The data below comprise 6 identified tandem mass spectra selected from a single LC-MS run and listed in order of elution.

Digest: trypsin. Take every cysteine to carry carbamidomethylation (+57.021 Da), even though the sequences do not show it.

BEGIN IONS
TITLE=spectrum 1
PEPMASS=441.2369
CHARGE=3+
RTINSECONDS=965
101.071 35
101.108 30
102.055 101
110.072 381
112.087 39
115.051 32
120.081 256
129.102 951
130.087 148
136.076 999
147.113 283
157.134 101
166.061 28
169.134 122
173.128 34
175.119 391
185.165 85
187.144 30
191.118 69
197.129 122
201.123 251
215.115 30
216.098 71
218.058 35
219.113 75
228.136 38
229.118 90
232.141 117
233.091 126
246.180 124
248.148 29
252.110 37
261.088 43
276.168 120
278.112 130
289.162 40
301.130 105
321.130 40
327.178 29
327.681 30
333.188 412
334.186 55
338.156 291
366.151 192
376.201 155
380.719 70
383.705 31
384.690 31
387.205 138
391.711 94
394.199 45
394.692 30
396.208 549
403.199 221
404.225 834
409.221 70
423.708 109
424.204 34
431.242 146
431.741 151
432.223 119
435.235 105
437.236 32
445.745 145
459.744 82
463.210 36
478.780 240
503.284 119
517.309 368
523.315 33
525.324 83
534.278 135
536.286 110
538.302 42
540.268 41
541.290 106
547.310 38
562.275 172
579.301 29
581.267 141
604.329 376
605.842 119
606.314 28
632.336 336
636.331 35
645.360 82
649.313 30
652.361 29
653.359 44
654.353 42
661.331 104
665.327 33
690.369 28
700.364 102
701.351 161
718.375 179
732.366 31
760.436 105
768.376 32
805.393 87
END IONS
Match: GGNHPVKDLATGR
Assignment confidence: confident
Matched intensity: 39%
Peak assignments: 101.11 is imm(K), 110.07 is imm(H), 112.09 is imm(R-NH3), 115.05 is b2, 175.12 is y1, 215.12 is y2-NH3, 232.14 is y2, 333.19 is y3, 334.19 is internal HPV, 338.16 is a4, 366.15 is b4, 380.72 is y7++, 394.20 is b8-H2O++, 394.69 is b8-NH3++, 403.20 is b8++, 404.23 is y4, 435.24 is precursor-H2O+++, 459.74 is b9++, 478.78 is y9++, 517.31 is y5, 534.28 is a6, 538.30 is y10-H2O++, 547.31 is y10++, 562.28 is b6, 604.33 is y11++, 632.34 is y6, 690.37 is b7, 760.44 is y7, 805.39 is b8

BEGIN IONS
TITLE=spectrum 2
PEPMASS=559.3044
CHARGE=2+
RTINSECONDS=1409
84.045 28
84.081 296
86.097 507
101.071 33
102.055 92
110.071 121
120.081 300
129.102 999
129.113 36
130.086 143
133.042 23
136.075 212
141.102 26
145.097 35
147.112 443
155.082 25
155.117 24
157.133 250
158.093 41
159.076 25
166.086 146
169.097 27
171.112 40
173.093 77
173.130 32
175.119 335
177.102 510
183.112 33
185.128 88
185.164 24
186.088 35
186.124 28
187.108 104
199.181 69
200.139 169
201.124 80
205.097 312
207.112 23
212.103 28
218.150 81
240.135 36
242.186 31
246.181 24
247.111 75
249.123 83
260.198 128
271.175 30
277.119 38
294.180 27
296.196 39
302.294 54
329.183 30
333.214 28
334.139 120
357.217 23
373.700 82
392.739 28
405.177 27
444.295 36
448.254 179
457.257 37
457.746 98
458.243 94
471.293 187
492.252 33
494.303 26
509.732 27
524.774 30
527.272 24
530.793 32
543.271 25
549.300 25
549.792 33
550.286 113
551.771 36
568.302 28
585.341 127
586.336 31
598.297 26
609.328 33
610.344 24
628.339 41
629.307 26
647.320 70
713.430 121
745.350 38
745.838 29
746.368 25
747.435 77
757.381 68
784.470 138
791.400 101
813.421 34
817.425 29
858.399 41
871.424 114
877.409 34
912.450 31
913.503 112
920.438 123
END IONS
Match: GFEAKNPNIK
Assignment confidence: confident
Matched intensity: 55%
Peak assignments: 84.05 is imm(E-H2O), 84.08 is imm(K-NH3), 86.10 is imm(L/I), 102.06 is imm(E), 120.08 is imm(F), 129.10 is y1-H2O, 130.09 is y1-NH3, 147.11 is y1, 177.10 is a2, 205.10 is b2, 242.19 is y2-H2O, 260.20 is y2, 329.18 is internal EAK, 334.14 is b3, 357.22 is y6++, 392.74 is y7++, 405.18 is b4, 448.25 is y8-H2O++, 457.26 is y8++, 471.29 is y4, 530.79 is y9++, 568.30 is y5-NH3, 585.34 is y5, 629.31 is b6-H2O, 647.32 is b6, 713.43 is y6, 784.47 is y7, 858.40 is b8, 913.50 is y8

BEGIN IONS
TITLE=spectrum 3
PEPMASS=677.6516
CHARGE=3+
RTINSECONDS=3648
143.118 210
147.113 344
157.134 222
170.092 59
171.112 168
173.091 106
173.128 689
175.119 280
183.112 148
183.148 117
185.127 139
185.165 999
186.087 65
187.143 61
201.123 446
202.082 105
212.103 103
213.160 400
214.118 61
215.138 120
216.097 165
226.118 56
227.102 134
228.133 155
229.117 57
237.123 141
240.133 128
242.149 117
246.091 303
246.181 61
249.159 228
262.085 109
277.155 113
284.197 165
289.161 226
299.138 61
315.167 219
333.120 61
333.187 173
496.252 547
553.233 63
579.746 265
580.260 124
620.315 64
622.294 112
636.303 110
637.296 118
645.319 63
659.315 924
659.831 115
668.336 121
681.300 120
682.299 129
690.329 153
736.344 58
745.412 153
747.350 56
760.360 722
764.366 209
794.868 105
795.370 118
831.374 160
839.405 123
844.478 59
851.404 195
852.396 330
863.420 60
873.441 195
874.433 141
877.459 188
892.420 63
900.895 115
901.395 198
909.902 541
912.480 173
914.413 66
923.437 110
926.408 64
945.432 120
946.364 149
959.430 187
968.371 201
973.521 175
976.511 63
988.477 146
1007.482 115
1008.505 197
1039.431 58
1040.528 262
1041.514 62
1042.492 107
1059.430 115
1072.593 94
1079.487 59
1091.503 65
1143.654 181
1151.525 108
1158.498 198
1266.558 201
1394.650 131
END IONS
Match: LVDDGHKDYDITYYTGR
Assignment confidence: confident
Matched intensity: 40%
Peak assignments: 175.12 is y1, 185.17 is a2, 213.16 is b2, 333.19 is y3, 496.25 is y4, 579.75 is b10++, 636.30 is b11++, 637.30 is b6, 659.32 is y5, 760.36 is y6, 794.87 is y13++, 795.37 is y13++ isotope, 852.40 is y14++, 873.44 is y7, 900.90 is y15-H2O++, 901.40 is y15-NH3++, 909.90 is y15++, 959.43 is y16++, 988.48 is y8, 1151.53 is y9, 1158.50 is b10, 1266.56 is y10, 1394.65 is y11

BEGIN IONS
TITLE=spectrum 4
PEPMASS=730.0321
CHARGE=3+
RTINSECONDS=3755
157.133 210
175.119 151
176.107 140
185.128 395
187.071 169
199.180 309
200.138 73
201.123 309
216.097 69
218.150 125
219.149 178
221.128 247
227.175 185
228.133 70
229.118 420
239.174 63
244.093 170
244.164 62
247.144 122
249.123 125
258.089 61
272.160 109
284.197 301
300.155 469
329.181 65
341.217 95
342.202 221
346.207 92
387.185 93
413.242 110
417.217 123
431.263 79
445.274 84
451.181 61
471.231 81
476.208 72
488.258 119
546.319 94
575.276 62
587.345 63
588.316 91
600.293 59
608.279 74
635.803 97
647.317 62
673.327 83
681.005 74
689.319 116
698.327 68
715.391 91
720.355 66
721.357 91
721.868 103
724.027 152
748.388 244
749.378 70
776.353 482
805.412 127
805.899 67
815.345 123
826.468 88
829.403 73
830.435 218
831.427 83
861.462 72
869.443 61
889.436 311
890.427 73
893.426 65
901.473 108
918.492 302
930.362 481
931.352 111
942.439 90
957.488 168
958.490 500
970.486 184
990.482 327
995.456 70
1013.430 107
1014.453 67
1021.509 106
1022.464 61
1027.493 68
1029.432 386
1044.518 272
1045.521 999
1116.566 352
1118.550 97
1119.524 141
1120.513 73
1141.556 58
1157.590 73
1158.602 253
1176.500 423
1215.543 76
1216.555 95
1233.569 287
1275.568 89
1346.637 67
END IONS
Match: FTSDKFESAKEGLSDGLSAAK
Assignment confidence: confident
Matched intensity: 20%
Peak assignments: 200.14 is y2-H2O, 201.12 is y2-NH3, 218.15 is y2, 221.13 is a2, 249.12 is b2, 272.16 is y3-NH3, 451.18 is b4, 546.32 is y6, 588.32 is y12++, 635.80 is b11++, 681.01 is y20+++, 724.03 is precursor-H2O+++, 748.39 is y8, 805.41 is y16++, 861.46 is y9, 869.44 is y17++, 901.47 is y10-NH3, 918.49 is y10, 942.44 is b8, 970.49 is y19++, 995.46 is b9-H2O, 1021.51 is b20++, 1141.56 is b10, 1158.60 is y12-NH3
Likely also present: DLIASGADQAAVQAK (2+, m/z 729.39): 229.12 is b2, 342.20 is b3, 346.21 is y3, 413.24 is b4, 830.44 is y8, 1116.57 is y12

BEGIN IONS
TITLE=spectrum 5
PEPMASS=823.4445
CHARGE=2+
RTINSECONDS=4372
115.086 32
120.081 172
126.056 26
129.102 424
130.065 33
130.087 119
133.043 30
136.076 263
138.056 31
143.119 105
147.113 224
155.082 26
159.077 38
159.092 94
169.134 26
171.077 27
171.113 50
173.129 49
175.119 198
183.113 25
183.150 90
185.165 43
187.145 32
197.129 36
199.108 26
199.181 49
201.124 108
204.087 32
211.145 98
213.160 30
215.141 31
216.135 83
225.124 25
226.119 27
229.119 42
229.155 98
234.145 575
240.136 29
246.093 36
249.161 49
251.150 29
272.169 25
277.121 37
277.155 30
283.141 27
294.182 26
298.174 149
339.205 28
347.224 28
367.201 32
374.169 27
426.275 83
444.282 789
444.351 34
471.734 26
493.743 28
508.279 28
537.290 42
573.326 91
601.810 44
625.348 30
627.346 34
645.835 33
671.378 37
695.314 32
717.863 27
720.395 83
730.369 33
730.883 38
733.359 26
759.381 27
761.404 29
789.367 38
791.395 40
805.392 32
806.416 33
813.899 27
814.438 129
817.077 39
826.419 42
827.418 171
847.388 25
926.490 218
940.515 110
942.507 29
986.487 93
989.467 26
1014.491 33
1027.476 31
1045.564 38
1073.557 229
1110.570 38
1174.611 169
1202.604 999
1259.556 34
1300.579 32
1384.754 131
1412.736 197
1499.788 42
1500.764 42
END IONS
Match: LIERDAEVFEPLSK
Assignment confidence: confident
Matched intensity: 67%
Peak assignments: 120.08 is imm(F), 129.10 is y1-H2O, 130.09 is y1-NH3, 147.11 is y1, 173.13 is internal LS-CO, 183.11 is internal LS-H2O, 183.15 is internal PL-CO, 199.18 is a2, 201.12 is internal LS, 211.15 is internal PL, 216.14 is y2-H2O, 229.12 is internal EV, 234.15 is y2, 298.17 is internal PLS, 347.22 is y3, 374.17 is internal FEP, 426.28 is y4-H2O, 444.28 is y4, 537.29 is b9++, 573.33 is y5, 601.81 is b10++, 627.35 is b5, 645.84 is y11++, 720.40 is y6, 814.44 is precursor-H2O++, 827.42 is b7, 926.49 is b8, 1045.56 is a9, 1073.56 is b9, 1174.61 is a10, 1202.60 is b10, 1384.75 is a12, 1412.74 is b12, 1499.79 is b13

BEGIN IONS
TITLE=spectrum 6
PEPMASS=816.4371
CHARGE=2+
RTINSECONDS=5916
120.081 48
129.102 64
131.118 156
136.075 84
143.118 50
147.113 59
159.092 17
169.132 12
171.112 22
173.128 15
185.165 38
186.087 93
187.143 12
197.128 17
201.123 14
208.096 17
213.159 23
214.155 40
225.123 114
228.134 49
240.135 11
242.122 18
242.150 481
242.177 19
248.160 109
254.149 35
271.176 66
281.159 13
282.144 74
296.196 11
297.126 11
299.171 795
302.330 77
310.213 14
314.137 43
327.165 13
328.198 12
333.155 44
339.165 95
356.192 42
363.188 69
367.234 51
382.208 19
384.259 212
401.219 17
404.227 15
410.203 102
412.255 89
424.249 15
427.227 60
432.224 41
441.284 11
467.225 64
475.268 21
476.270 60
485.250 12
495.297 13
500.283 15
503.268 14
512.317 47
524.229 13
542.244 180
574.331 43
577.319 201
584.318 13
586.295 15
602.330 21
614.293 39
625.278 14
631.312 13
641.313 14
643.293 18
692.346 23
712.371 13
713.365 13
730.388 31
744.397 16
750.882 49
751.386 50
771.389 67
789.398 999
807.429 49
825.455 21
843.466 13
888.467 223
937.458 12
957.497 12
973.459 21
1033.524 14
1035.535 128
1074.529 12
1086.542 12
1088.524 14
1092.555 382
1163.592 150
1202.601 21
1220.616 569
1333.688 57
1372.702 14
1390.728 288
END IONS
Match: IQGIGAGFVPDTLDTK
Assignment confidence: confident
Matched intensity: 80%
Peak assignments: 120.08 is imm(F), 129.10 is y1-H2O, 143.12 is internal GI-CO, 147.11 is y1, 169.13 is internal VP-CO, 171.11 is internal GI, 186.09 is internal QG, 197.13 is internal VP, 214.16 is a2, 225.12 is b2-NH3, 228.13 is internal GIG, 242.15 is b2, 248.16 is y2, 271.18 is a3, 281.16 is b3-H2O, 282.14 is b3-NH3, 299.17 is b3, 314.14 is internal PDT, 333.16 is internal GAGF, 356.19 is internal QGIG, 363.19 is y3, 384.26 is a4, 401.22 is internal GFVP, 412.26 is b4, 476.27 is y4, 542.24 is internal PDTLD, 577.32 is y5, 643.29 is internal PDTLDT, 692.35 is y6, 744.40 is b8, 750.88 is y15-H2O++, 751.39 is y15-NH3++, 771.39 is y7-H2O, 789.40 is y7, 807.43 is precursor-H2O++, 825.46 is b9-H2O, 843.47 is b9, 888.47 is y8, 1035.54 is y9, 1092.56 is y10, 1163.59 is y11, 1202.60 is y12-H2O, 1220.62 is y12, 1333.69 is y13, 1372.70 is y14-H2O, 1390.73 is y14